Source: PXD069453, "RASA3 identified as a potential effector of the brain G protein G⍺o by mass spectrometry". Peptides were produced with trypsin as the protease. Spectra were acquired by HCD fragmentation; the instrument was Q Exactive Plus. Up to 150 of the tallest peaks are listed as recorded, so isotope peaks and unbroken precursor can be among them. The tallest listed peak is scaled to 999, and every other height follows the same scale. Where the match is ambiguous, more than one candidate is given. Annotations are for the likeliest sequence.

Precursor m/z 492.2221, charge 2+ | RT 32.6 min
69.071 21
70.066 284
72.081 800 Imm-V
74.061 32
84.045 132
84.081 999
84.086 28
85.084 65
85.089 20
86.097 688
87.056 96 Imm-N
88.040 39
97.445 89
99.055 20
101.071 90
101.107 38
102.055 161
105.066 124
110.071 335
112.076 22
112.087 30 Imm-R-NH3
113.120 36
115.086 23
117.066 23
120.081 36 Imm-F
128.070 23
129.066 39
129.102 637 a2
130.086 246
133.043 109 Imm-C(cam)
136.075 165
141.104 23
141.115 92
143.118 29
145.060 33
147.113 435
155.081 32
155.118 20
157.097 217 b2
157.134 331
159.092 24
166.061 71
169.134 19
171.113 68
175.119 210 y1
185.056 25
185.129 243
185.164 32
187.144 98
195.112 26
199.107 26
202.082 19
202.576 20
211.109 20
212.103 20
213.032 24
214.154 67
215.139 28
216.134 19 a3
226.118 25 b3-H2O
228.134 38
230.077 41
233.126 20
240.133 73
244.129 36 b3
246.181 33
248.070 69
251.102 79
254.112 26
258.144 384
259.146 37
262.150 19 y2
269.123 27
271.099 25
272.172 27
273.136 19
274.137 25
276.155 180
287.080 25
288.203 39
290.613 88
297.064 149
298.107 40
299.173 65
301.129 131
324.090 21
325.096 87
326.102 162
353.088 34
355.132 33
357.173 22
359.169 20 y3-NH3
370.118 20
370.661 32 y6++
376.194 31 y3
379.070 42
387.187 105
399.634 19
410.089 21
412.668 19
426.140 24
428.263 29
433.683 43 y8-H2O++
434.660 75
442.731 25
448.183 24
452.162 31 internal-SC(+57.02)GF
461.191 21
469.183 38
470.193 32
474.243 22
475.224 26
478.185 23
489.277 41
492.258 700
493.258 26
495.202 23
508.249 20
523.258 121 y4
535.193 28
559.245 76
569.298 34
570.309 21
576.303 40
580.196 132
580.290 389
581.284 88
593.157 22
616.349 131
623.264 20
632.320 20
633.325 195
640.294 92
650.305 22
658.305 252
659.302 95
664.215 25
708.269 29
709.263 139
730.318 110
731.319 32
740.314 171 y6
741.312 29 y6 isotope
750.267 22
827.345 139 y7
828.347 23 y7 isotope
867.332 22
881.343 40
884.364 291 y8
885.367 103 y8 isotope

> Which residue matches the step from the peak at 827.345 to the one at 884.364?
Delta = 57.019; match: glycine (G) (residue mass 57.021).

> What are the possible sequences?
VGSC(+57.02)GFNSR (99%)